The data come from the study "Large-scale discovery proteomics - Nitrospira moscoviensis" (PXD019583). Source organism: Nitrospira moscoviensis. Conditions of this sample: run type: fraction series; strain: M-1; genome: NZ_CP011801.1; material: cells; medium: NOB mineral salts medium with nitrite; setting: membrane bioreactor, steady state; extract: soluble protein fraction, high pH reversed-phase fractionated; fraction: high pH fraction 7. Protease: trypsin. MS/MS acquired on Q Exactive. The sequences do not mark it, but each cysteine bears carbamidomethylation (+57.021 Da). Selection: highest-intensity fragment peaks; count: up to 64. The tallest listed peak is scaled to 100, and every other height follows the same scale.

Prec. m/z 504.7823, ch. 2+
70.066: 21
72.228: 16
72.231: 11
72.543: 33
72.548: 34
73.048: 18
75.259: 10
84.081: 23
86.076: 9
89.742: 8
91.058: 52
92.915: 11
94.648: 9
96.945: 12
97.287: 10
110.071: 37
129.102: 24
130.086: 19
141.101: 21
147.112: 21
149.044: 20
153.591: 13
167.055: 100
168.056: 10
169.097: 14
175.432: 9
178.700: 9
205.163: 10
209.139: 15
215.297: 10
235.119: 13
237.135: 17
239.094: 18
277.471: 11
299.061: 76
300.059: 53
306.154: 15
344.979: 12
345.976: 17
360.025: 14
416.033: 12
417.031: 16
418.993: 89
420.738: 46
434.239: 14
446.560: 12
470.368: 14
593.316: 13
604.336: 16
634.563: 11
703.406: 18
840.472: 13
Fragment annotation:
  70.066 immonium P
  84.081 immonium K-NH3
  110.071 immonium H
  129.102 y(1)-H2O
  130.086 y(1)-NH3
  141.101 a(2)
  147.112 y(1)
  169.097 b(2)
  306.154 b(3)
  420.738 y(7)++
  434.239 y(3)
  604.336 y(5)
  703.406 y(6)
  840.472 y(7)
Best hit: APHVVAWTK, probability 99%
Monoisotopic mass: 1007.5553 Da; Precursor mass error: -5.2 ppm; Backbone bonds with an ion: 5 of 8; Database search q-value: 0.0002; Protein: Uncharacterized protein (NITMOv2_2235, A0A0K2GCG4); Species: Nitrospira moscoviensis; Precursor neutral mass: 1007.550 Da; Residues the ladder does not order: A1-P2, V5-A6, W7-T8